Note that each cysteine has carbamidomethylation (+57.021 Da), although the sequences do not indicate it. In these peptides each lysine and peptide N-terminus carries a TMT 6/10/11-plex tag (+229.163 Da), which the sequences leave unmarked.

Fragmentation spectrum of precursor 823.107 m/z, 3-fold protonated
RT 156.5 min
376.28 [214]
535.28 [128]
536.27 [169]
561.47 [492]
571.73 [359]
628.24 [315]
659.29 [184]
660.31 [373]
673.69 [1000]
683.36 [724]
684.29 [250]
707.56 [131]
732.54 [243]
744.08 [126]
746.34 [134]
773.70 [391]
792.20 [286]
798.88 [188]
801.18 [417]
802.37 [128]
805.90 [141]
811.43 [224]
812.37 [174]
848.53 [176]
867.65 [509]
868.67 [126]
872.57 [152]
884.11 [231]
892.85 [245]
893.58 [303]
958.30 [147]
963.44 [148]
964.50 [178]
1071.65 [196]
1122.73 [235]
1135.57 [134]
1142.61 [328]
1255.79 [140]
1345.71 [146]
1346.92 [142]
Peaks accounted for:
- 535.28: y4
- 963.44: y8
- 1135.57: y10
- 1345.71: y12
- 673.69: y12++
- 801.18: y15++
- 892.85: y17++
- 683.36: b4
- 867.65: b6
- 964.50: b7
- 1122.73: b9
- 848.53: y7-H2O
- 884.11: y17-H2O++
- 958.30: b17-H2O++
- 744.08: b13-H2O++ or y14-NH3++
- 684.29: b4 M+1
- 868.67: b6 M+1
Possible sequences: {"GPWIPSPGTPLGDPFLAQMTR": "85%"}
Modifications: only the fixed ones
Formula: C111[13C]4H176N27[15N]O30S
Calculated monoisotopic mass: 2466.2932 Da
Intensity explained: 48%
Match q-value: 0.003
From protein: Hydrogenase maturase HydE (PAPYR_4383, M4QSW6)
Protein's organism: Paratrimastix pyriformis
Observed mass: 2466.299 Da
Peptide ends: one end was not made by the enzyme

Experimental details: Species: Paratrimastix pyriformis. Experimental condition: material: cells; tmt channels: differential centrifugation subcellular fractions (LOPIT). Enzyme: trypsin. MS instrument: Orbitrap Fusion | fragmentation: CID. Fragment tolerance: 0.5 m/z.